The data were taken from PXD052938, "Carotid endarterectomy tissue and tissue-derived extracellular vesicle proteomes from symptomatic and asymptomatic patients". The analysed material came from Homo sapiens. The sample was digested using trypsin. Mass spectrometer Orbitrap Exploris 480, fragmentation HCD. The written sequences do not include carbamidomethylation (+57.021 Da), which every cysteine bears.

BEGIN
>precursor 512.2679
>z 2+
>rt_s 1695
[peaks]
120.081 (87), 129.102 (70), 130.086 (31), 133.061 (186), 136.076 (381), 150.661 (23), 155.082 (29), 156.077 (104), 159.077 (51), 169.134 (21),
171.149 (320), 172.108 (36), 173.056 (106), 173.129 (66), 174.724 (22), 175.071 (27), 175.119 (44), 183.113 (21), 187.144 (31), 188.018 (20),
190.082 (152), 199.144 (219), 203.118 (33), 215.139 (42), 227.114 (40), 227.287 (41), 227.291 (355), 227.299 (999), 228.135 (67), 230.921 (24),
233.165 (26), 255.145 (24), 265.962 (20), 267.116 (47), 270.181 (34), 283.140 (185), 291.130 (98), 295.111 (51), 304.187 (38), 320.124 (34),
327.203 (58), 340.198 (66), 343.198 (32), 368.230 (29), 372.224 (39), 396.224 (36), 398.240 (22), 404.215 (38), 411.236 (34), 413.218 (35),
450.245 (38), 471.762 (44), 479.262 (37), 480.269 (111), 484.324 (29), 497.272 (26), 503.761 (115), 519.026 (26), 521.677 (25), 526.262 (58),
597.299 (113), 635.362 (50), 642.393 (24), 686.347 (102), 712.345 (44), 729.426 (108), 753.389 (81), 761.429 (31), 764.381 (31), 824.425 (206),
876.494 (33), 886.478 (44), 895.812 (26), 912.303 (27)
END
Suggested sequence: M[Oxidation]FSGTPVIR
Confidence: 0.90
Modified residues: oxidation on M1
Chemical formula: C45H74N12O13S
Theoretical neutral mass: 1022.5219 Da
Share of listed intensity explained: 9%
Cleavages seen: 5 of 8
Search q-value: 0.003
Neutral mass: 1022.521 Da
Order taken from the database: G4-T5, P6-I8
Peak identities:
120.081: imm(F)
175.119: y1
267.116: a2
295.111: b2
480.269: prec-64^2+
484.324: y4
642.393: y6
729.426: y7
876.494: y8